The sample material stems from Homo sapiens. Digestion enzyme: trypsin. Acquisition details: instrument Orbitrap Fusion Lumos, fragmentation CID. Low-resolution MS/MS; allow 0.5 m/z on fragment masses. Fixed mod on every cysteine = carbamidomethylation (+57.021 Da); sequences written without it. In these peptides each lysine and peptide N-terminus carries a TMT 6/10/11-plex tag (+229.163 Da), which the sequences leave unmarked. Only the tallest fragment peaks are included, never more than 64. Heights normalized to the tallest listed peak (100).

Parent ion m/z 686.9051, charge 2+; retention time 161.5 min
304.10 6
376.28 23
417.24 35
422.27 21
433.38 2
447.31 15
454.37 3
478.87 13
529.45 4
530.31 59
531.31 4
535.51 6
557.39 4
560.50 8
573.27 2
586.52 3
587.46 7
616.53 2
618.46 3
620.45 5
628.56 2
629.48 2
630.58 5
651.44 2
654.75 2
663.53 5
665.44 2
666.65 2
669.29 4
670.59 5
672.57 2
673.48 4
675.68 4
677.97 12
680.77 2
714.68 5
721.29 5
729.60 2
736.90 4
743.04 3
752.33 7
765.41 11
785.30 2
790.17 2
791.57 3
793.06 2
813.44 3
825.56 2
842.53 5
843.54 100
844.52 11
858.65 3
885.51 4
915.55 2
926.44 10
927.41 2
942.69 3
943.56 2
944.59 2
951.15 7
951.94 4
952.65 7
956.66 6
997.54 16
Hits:
  QATELALLQR with an M+1 precursor, probability 30%
  DLMHSLAK, probability 5%
  something else, probability 65%
Observed mass: 1371.796 Da (M+1 peak)
Annotated peaks for the first candidate: 529.45 y4+; 530.31 b3+; 531.31 b3+ isotope; 842.53 y7+; 843.54 b6+; 844.52 b6+ isotope; 926.44 y8-NH3+; 927.41 y8-NH3+ isotope; 956.66 b7+; 997.54 y9-NH3+